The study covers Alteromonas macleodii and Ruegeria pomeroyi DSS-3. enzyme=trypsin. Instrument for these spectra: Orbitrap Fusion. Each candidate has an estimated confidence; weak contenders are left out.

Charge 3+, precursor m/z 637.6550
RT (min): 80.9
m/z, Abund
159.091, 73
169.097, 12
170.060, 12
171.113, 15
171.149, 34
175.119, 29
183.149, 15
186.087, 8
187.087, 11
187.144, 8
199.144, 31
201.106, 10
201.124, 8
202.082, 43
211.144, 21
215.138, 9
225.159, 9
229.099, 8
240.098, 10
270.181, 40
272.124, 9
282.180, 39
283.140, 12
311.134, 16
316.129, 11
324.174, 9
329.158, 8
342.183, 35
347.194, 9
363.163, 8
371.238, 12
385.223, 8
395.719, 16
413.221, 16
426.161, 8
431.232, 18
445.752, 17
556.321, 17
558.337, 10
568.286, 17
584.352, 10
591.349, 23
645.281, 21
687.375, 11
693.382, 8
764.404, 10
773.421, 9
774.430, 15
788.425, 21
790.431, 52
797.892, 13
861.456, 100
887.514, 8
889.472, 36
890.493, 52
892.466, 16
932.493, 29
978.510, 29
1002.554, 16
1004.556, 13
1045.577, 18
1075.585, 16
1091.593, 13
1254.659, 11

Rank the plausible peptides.
AAWEQAYLSTPHGQPVR
Assignment confidence: 0.99

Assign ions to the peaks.
175.119 -> y_1 +R, 371.238 -> y_3 +PV, 556.321 -> y_5 +GQ, 693.382 -> y_6 +H, 347.194 -> y_6++, 790.431 -> y_7 +P, 395.719 -> y_7++, 978.510 -> y_9 +ST, 1091.593 -> y_10 +L, 1254.659 -> y_11 +Y, 329.158 -> b_3 +AAW, 283.140 -> internal GQP, 363.163 -> internal QAY, 159.091 -> immonium W
Likely interfering peptide: IGVLTTEVVNAR (2+, m/z 636.37): 171.113 -> b_2, 270.181 -> b_3, 558.337 -> y_5, 687.375 -> y_6, 788.425 -> y_7, 889.472 -> y_8, 1002.554 -> y_9